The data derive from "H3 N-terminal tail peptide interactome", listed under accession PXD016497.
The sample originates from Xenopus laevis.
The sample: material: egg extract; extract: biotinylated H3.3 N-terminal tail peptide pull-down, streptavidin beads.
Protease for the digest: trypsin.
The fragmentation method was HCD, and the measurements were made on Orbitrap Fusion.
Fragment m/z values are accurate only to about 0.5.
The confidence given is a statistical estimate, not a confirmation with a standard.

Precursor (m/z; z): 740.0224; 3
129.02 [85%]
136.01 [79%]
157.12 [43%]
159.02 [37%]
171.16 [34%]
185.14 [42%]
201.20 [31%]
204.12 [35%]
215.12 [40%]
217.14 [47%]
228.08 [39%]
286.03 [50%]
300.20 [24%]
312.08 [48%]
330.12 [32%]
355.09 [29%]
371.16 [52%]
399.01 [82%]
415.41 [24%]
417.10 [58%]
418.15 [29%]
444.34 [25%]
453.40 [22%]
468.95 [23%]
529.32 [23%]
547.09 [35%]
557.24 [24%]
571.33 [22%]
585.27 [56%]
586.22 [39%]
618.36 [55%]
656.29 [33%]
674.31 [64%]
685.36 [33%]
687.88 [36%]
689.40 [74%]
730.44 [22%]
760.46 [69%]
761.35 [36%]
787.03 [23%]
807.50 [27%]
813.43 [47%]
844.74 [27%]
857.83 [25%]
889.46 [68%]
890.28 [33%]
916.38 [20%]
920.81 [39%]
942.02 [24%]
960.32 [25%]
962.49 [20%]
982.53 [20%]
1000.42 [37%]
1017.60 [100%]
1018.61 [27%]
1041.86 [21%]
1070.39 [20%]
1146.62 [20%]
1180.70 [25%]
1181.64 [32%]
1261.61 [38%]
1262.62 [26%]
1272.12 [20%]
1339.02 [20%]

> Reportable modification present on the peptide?
Yes (acetylation on the N-terminus).

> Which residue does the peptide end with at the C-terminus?
Lysine, K.

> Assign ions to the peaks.
204.12 → y2+
618.36 → y6+
689.40 → y7+
760.46 → y8+
889.46 → y9+
1017.60 → y10+
1146.62 → y11+
1261.61 → y12+
215.12 → b2+
330.12 → b3+
417.10 → b4+
674.31 → b6+
129.02 → y1-H2O+
300.20 → y3-NH3+
529.32 → y5-H2O+
585.27 → b5-H2O+
656.29 → b6-H2O+ or b12-H2O++
159.02 → immonium W
761.35 → y8+ isotope
890.28 → y9+ isotope
1018.61 → y10+ isotope
1262.62 → y12+ isotope

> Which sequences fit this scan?
[Acetyl]-ATDSWALAVDEQEAAAETLGK
Assignment confidence: 99%

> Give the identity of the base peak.
The signal at m/z 1017.60 is annotated y10+: the last 10 residues (QEAAAETLGK), charge 1+.